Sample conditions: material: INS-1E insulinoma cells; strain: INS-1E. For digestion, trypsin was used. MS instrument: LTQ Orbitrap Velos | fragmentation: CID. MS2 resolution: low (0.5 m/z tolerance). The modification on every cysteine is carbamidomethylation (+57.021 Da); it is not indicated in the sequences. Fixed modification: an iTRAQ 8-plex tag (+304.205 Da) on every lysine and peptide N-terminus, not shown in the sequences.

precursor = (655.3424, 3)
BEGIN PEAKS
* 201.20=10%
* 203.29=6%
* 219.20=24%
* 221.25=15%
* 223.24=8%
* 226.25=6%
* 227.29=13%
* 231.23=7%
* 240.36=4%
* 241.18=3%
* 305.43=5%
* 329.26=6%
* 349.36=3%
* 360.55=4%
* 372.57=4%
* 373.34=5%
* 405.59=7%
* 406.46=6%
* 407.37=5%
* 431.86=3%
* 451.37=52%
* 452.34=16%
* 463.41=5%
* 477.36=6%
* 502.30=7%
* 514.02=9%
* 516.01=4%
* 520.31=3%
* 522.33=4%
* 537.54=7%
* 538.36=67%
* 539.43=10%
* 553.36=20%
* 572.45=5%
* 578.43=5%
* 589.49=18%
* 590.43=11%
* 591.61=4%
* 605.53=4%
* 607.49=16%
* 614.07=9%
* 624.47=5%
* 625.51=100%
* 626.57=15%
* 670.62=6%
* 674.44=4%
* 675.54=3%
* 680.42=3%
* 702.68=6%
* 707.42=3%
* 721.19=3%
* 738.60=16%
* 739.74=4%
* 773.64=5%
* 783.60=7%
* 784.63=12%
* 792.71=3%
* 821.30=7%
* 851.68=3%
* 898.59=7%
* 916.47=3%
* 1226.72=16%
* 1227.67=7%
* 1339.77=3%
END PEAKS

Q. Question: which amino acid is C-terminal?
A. Lysine, i.e. K.

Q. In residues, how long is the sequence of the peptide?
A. 12 residues.

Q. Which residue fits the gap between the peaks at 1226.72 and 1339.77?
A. That is a gap of 113.05, so it matches leucine or isoleucine (L/I) (residue mass 113.08).

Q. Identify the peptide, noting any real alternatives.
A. TM(+15.99)TEDQEALSSK
Confidence: 0.99
Could also be: none

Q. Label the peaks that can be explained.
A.
ion	m/z
y1^2	226.25
y1	451.37
y1 isotope	452.34
b6^2	514.02
y2	538.36
y2 isotope	539.43
b2	553.36
b7^2	578.43
y3-18	607.49
b8^2	614.07
y3	625.51
y3 isotope	626.57
b9^2	670.62
y4	738.60
y4 isotope	739.74
b4	783.60
b5	898.59
b8	1226.72
b8 isotope	1227.67
b9	1339.77